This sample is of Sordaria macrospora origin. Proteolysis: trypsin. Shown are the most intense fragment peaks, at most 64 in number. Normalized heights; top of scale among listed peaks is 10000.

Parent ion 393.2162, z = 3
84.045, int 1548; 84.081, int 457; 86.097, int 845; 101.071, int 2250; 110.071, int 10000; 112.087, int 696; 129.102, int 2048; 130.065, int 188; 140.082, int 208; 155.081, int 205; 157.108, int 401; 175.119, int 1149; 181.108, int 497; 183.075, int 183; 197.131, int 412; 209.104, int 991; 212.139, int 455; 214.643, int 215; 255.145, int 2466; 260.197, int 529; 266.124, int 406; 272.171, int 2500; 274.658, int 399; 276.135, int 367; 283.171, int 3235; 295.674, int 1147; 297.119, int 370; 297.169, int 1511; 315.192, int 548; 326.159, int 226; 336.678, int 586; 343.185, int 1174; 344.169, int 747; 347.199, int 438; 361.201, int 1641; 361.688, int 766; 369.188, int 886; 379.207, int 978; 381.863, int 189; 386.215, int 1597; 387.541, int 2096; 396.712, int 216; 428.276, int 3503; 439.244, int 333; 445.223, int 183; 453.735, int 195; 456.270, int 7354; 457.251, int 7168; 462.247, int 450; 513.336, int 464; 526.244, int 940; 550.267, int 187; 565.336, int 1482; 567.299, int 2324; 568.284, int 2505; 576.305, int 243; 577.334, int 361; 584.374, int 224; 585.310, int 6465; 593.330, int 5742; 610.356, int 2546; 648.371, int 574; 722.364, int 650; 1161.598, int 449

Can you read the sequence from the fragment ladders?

The precursor has m/z 393.2162 and charge 3+, which gives a neutral mass of 1176.627 Da.

y series | from C-terminus | start H2O + H+ (19.018):
y1 175.119: +156.101 = R
y2 272.171: +97.052 = P
y3 386.215: +114.044 = N
y4 457.251: +71.036 = A
y5 585.310: +128.059 = Q
y6 722.364: +137.054 = H
Between the last y ion and the whole peptide (MH+): 455.27 = unidentified residues

With a proton (1.007) as the starting point, the b ladder from the N-terminus reads:
b2 343.185: +342.178 = a gap consistent with R + W
b3 456.270: +113.085 = L/I
b4 593.330: +137.060 = H

So far the sequence reads {342.178}LHQANPR, with masses in place of the unread parts. Any L could be I.

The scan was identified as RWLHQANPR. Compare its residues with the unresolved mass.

Gap 342.178 -> RW (342.180)
Calculated mass 1176.626 Da; observed 1176.627 Da.

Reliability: very high, 99%
Matched peaks: {"110.071": "immonium H", "456.270": "b3", "457.251": "y4", "585.310": "y5", "593.330": "b4", "428.276": "a3", "568.284": "y5-NH3", "272.171": "y2", "255.145": "y2-NH3", "101.071": "immonium Q", "387.541": "precursor-NH3^3", "361.201": "b5^2", "386.215": "y3", "84.045": "immonium Q-NH3", "297.169": "b4^2", "565.336": "a4", "343.185": "b2", "175.119": "y1", "379.207": "int. LHQ", "369.188": "y3-NH3", "86.097": "immonium L/I", "361.688": "y6^2", "112.087": "immonium R-NH3", "722.364": "y6", "315.192": "a2", "266.124": "int. HQ", "157.108": "y1-H2O", "439.244": "b3-NH3", "576.305": "b4-NH3", "326.159": "b2-NH3", "396.712": "b6^2", "453.735": "b7^2", "445.223": "b7-NH3^2"}